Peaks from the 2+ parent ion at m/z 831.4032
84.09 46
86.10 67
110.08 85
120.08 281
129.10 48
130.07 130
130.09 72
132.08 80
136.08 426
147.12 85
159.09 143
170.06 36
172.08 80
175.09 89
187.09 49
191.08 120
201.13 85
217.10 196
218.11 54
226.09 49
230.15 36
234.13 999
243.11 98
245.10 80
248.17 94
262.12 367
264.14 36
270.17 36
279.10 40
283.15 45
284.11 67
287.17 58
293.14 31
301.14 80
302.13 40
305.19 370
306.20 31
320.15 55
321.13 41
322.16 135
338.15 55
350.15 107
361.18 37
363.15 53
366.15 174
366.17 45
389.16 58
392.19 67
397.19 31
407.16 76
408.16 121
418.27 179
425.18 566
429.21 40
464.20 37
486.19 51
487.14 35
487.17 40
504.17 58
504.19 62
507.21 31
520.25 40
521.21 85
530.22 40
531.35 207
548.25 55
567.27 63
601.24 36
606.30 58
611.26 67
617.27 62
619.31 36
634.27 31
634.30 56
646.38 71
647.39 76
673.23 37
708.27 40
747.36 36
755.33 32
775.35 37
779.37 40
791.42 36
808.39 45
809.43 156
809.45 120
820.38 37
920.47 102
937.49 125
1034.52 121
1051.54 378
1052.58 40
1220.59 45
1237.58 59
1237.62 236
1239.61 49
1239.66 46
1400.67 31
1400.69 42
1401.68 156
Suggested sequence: NFYWNQYDLIGTK (0.99)
Molecular formula: C79H108N18O22
Monoisotopic mass: 1660.7886 Da
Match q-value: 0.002
Order taken from the database: N1-F2, G11-K13
Fragment annotation: b3 (425.18), y9 (1051.54), y3 (305.19), b2 (262.12), y10 (1237.62), y5 (531.35), y4 (418.27), y7 (809.43), immonium W (159.09), y8 (937.49), b3-17 (408.16), y9-17 (1034.52), y8-17 (920.47), b2-17 (245.10), b3-18 (407.16), y6 (646.38), b4 (611.26), y3-18 (287.17), y10-17 (1220.59), y11 (1400.69), b5-17 (708.27), y7-18 (791.42), y2-18 (230.15), y10^2 (619.31), a3 (397.19)

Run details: Organism of origin: Schistosoma haematobium. Sample conditions: run type: fraction series; strain: Egyptian strain; extract: OFFGEL fraction, trypsin digest; fraction: 8. Protease used: trypsin. Analysis was carried out on TripleTOF 5600.